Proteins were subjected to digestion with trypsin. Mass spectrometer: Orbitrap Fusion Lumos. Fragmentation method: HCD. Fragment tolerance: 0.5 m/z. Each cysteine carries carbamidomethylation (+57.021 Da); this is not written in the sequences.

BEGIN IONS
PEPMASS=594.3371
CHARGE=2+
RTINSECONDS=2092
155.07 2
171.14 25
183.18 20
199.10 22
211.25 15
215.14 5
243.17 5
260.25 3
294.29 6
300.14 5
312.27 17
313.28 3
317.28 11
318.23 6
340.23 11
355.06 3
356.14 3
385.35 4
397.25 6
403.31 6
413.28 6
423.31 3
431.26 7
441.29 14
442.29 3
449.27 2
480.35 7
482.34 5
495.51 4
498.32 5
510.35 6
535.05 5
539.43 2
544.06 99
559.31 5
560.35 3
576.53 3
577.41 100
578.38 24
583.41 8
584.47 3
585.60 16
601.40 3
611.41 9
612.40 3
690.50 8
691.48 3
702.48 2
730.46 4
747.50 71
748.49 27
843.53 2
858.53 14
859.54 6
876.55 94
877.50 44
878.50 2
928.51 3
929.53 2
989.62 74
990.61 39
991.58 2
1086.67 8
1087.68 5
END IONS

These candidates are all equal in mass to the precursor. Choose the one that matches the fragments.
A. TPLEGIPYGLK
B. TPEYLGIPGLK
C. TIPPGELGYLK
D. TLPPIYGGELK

A fits best. The b and y ion matches total 17 for A, 10 for B, 9 for C and 7 for D.

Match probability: 99%
Peak identities:
- y5, 577.41
- y10 2+, 544.06
- y8, 876.55
- y9, 989.62
- y7, 747.50
- y8 isotope, 877.50
- y9 isotope, 990.61
- y7 isotope, 748.49
- a2, 171.14
- y5 isotope, 578.38
- b2, 199.10
- b3, 312.27
- precursor-H2O 2+, 585.60
- b4, 441.29
- y8-H2O, 858.53
- y3, 317.28
- b6, 611.41
- y10, 1086.67
- a6, 583.41
- b3-H2O, 294.29
- a4, 413.28
- y2-NH3, 243.17
- b5, 498.32
- y10 isotope, 1087.68
- y7-NH3, 730.46
- b4 isotope, 442.29
- b9, 928.51
- y2, 260.25
- b6 isotope, 612.40
- b4-H2O, 423.31
- a8, 843.53
- b9 isotope, 929.53